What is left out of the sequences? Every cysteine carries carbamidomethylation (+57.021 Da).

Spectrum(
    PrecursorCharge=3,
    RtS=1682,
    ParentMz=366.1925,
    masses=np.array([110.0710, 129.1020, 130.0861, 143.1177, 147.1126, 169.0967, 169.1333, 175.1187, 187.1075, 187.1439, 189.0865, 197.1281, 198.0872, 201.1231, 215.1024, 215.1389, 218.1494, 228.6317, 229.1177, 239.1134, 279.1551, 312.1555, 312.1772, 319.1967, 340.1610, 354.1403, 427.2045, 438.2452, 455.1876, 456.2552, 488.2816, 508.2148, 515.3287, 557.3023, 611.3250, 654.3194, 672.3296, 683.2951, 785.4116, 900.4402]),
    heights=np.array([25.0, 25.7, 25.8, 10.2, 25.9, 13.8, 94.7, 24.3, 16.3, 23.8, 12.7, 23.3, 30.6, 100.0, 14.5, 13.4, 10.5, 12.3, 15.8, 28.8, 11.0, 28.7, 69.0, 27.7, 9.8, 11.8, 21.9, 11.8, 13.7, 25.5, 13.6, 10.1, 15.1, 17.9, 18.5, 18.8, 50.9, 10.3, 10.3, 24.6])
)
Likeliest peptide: PVDIDTHTAK [99%]
PTMs: none
Elemental formula: C47H77N13O17
Cleavages seen: 8 of 9
Organism: Homo sapiens
Order not shown by the fragments: P1-V2
Ions assigned: imm. H 110.0710, y1-H2O 129.1020, y1-NH3 130.0861, y1 147.1126, a2 169.1333, internal-VD-CO 187.1075, b2 197.1281, y2-NH3 201.1231, internal-VD 215.1024, y2 218.1494, y4++ 228.6317, internal-DI 229.1177, internal-TH 239.1134, y5++ 279.1551, b3 312.1555, y3 319.1967, internal-THT 340.1610, internal-DTH 354.1403, y4-H2O 438.2452, internal-DTHT 455.1876, y4 456.2552, y5 557.3023, y6-H2O 654.3194, y6 672.3296, y7 785.4116, y8 900.4402

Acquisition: The sample was prepared from Homo sapiens. Sample details: clinical group: histologically normal; time: adult; material: retina; extract: basic reversed-phase peptide fractionation; method: basic reversed-phase fractionation, LTQ Orbitrap Elite; fraction: 19. Which fragmentation method? HCD.